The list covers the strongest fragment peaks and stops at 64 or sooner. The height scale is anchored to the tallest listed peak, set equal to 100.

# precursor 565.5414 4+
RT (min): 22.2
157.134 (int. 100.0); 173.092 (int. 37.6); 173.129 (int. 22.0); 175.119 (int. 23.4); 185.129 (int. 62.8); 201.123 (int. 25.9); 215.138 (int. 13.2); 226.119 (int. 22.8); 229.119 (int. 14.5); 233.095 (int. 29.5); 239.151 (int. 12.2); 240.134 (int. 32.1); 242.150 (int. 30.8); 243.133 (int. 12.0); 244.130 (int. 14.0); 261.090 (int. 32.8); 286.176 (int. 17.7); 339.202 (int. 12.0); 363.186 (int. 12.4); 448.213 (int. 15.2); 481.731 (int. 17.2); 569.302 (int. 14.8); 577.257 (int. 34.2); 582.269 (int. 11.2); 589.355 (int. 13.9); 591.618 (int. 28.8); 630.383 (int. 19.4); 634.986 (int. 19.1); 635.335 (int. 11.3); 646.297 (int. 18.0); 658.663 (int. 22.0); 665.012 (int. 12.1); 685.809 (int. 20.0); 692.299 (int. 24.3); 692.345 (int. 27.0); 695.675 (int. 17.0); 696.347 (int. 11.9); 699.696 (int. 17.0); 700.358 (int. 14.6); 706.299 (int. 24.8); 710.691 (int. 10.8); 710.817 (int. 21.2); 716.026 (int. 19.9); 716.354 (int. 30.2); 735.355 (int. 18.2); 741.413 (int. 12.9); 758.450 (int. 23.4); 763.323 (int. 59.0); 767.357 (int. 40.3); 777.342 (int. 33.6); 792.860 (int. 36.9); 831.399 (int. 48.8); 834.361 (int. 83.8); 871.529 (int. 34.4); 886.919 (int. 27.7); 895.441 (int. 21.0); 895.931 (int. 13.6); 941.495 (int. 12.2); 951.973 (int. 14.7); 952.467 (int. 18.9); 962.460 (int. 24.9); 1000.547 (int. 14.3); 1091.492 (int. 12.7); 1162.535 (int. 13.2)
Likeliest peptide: LATALQKLEEAEKAADESE(+57.02)R, probability 65%; alternatively LATALQKLEEAEKAADE(+57.02)SER, probability 5%; alternatively another sequence or form, probability 30%
Observed mass: 2258.136 Da
Ion assignments, taking the likeliest candidate: 157.134 [a2], 834.361 [y7], 185.129 [b2], 763.323 [y6], 831.399 [y14(2+)], 767.357 [y13(2+)], 173.092 [int(AT)], 577.257 [y4], 242.150 [int(LQ)], 716.354 [y19(3+) iso1], 886.919 [y15-NH3(2+)], 692.345 [y18(3+)], 962.460 [y8], 175.119 [y1], 226.119 [int(ATA-H2O)], 658.663 [y17(3+)], 710.817 [y12(2+)], 895.441 [y15(2+)], 716.026 [y19(3+)], 634.986 [y16(3+)], 952.467 [y16(2+) iso1], 646.297 [y11(2+)], 286.176 [b3], 481.731 [y8(2+)], 695.675 [b19(3+)], 448.213 [y3], 951.973 [y16(2+)], 244.130 [int(ATA)], 215.138 [int(LE-CO)], 1162.535 [y10], 1091.492 [y9], 243.133 [int(LE)], 339.202 [b4-H2O]

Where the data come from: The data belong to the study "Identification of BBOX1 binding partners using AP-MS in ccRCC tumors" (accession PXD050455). Derived from Homo sapiens. The digest was prepared with trypsin. MS/MS on Q Exactive HF, fragmentation by HCD.